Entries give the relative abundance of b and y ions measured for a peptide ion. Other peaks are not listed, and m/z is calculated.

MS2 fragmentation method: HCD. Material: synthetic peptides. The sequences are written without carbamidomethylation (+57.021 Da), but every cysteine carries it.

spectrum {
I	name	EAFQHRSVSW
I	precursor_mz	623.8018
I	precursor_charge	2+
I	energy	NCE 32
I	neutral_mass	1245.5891
mass/charge,relative abundance,ion
201.09,0.35,b2
205.10,0.40,y1
292.13,0.51,y2
348.16,0.08,b3
385.19,0.04,b6++
386.20,0.07,y6++
428.71,0.20,b7++
450.23,0.06,y7++
476.21,0.02,b4
478.24,0.17,b8++
521.76,0.30,b9++
523.76,0.28,y8++
559.28,0.15,y9++
613.27,0.03,b5
634.33,0.44,y5
769.37,0.08,b6
771.39,1.00,y6
856.41,0.07,b7
899.45,0.50,y7
955.47,0.16,b8
1042.51,0.08,b9
1046.52,0.34,y8
1117.55,0.03,y9
}

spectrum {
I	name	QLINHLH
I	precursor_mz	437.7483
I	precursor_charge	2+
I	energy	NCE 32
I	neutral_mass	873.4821
mass/charge,relative abundance,ion
156.08,1.00,y1
242.15,0.07,b2
260.63,0.07,y4++
269.16,0.30,y2
317.18,0.09,y5++
355.23,0.02,b3
360.21,0.03,b6++
373.72,0.02,y6++
406.22,0.17,y3
520.26,0.30,y4
606.34,0.02,b5
633.35,0.21,y5
719.42,0.03,b6
746.43,0.04,y6
}

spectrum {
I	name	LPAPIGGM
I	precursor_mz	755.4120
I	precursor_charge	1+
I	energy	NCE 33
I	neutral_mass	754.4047
mass/charge,relative abundance,ion
211.14,0.34,b2
264.10,0.05,y3
282.18,0.10,b3
377.19,0.08,y4
379.23,0.12,b4
474.24,1.00,y5
492.32,0.07,b5
545.28,0.12,y6
549.34,0.05,b6
642.33,0.21,y7
}